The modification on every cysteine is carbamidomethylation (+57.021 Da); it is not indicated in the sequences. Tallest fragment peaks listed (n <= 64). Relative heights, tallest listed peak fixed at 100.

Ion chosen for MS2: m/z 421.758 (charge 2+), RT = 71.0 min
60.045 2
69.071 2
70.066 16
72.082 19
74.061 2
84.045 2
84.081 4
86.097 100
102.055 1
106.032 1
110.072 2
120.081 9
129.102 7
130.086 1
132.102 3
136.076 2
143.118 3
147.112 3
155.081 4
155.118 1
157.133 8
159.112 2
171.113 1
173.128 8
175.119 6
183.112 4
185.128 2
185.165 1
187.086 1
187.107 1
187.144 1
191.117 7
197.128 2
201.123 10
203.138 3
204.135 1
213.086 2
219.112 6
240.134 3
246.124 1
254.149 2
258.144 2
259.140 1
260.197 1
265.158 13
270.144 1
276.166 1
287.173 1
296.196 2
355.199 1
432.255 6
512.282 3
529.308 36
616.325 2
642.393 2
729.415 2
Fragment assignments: y1 +R 175.119, y2 +T 276.166, y4 +GV 432.255, y5 +P 529.308, y5^2 265.158, y6 +I 642.393, b2 +LS 201.123, y2-NH3 259.140, y5-NH3 512.282, b2-H2O 183.112, b3-H2O 296.196, a2 173.128, internal PG 155.081, internal GVT-H2O 240.134, internal PGV 254.149, internal GVT 258.144, internal SIPG 355.199, immonium S 60.045, immonium P 70.066, immonium V 72.082, immonium T 74.061, immonium L/I 86.097
Putative peptide: LSIPGVTR, probability 0.99
Elemental formula: C37H67N11O11; Matched intensity: 73%; Organism: Danio rerio; Precursor neutral mass: 841.501 Da; Residues the ladder does not order: L1-S2, G5-V6

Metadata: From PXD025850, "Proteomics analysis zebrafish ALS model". This one is from Danio rerio. Recorded for this sample: material: whole larvae; time: 6 days post fertilization. Digestion was done with trypsin. The instrument was Q Exactive.